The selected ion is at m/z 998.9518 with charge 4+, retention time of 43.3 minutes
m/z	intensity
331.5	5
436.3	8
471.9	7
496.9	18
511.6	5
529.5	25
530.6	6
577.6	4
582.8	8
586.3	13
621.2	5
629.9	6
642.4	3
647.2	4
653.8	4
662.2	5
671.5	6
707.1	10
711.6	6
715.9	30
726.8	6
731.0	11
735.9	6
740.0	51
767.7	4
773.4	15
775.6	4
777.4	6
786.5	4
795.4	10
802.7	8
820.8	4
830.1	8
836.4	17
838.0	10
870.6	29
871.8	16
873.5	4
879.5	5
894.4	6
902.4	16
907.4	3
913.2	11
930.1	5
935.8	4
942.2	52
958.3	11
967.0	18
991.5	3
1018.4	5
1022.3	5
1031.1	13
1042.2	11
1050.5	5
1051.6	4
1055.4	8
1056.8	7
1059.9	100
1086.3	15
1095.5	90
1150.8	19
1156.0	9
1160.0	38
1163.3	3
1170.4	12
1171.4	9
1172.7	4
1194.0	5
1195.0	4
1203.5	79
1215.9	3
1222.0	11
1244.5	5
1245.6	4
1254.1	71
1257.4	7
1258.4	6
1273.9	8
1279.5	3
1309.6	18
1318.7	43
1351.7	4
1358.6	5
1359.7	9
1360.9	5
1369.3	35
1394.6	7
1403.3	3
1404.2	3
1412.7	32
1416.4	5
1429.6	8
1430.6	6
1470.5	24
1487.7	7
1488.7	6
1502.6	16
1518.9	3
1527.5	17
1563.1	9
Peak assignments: 529.5 b_3, 530.6 b_3 isotope, 775.6 y_4, 802.7 y_19 3+, 836.4 y_20 3+, 870.6 b_6, 942.2 y_23 3+, 967.0 b_17 2+, 991.5 y_6, 1031.1 y_15 2+, 1042.2 y_26 3+, 1055.4 b_8, 1059.9 y_16 2+, 1170.4 b_9, 1171.4 b_9 isotope, 1203.5 y_19 2+, 1222.0 y_31 3+, 1358.6 b_11, 1359.7 y_22-H2O 2+, 1429.6 y_10, 1430.6 y_10 isotope, 1487.7 b_12, 1488.7 b_12 isotope
Peptide candidates:
1. (+229.16)-TPTPLMANDSTETSEAGEEEEDHEGDSENK(+229.16)ER, probability 0.99
Monoisotopic mass: 3991.7755 Da | Mass error: +0.7 ppm | Bond coverage: 13 of 31 | From protein: Synaptic vesicle membrane protein VAT-1 homolog-like (VAT1L, Q9HCJ6) | Residues: 383-414 | Residues whose order the peaks leave open: P2-T3, P4-M6, A7-N8, S10-T11, S14-A16, E18-D22, H23-D26, S27-E28, N29-R32

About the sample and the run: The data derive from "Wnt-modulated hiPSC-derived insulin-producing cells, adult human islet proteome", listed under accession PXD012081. The sample was prepared from Homo sapiens. Conditions of this sample: run type: fraction series; material: hiPSC-derived pancreatic endocrine cells and adult pancreatic islets (mixed in TMT pool); extract: basic pH reversed-phase peptide fraction. Protease used: trypsin. Tandem mass spectra were obtained on Orbitrap Fusion by means of CID fragmentation. MS2 resolution: low (0.5 m/z tolerance).